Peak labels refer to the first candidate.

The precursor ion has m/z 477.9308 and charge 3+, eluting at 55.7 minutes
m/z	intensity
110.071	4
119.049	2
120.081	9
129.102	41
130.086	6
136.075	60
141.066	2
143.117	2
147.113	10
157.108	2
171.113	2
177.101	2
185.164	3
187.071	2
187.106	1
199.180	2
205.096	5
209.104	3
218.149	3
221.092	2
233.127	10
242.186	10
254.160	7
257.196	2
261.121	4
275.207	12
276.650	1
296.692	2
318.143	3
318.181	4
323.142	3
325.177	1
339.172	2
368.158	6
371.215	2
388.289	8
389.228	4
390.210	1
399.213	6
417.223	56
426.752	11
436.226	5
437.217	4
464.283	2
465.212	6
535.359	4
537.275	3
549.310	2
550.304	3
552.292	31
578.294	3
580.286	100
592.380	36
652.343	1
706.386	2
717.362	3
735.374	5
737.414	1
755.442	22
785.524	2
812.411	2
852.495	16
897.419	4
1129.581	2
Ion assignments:
- imm F, 120.081
- y1-H2O, 129.102
- y1-NH3, 130.086
- imm Y, 136.075
- y1, 147.113
- internal GF-CO, 177.101
- internal GF, 205.096
- internal YG, 221.092
- internal PY-CO, 233.127
- internal LK, 242.186
- b2, 254.160
- y2-H2O, 257.196
- internal PY, 261.121
- y2, 275.207
- y5²⁺, 296.692
- internal PYG, 318.143
- internal GFL, 318.181
- b5²⁺, 339.172
- internal YGF, 368.158
- y3, 388.289
- a3, 389.228
- b3-H2O, 399.213
- b3, 417.223
- y7²⁺, 426.752
- internal PYGF, 465.212
- y4, 535.359
- a4, 552.292
- internal PYGFL, 578.294
- b4, 580.286
- y5, 592.380
- internal PYGFLK, 706.386
- y6, 755.442
- y7, 852.495
- b7, 897.419
Leading candidate: RPYYPYGFLKK, confident, 99%
Mods: none
Precursor mass error: -0.3 ppm
Share of listed intensity explained: 88%
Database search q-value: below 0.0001
Protein match: Hydrolase (BATR1942_03085, A0ABN3Z6U3)
Organism: Bacillus atrophaeus
Observed mass: 1430.771 Da
Order taken from the database: R1-P2
Further peaks fit a co-eluting peptide: AHNILM(ox)PTFSQR (3+), giving b2 209.104, b3 323.142, y3 390.210, b4 436.226, y4 537.275, b5 549.310, y6 735.374

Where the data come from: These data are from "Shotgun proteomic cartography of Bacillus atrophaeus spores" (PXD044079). The sample derives from Bacillus atrophaeus ATCC 9372. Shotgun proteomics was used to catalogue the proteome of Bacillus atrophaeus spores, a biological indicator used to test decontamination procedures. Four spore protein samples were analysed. Sample details: strain: ATCC 9372; material: spores; extract: SDS-PAGE single band, trypsin digest. The enzyme used for digestion was trypsin. The measurements were made on Q Exactive HF.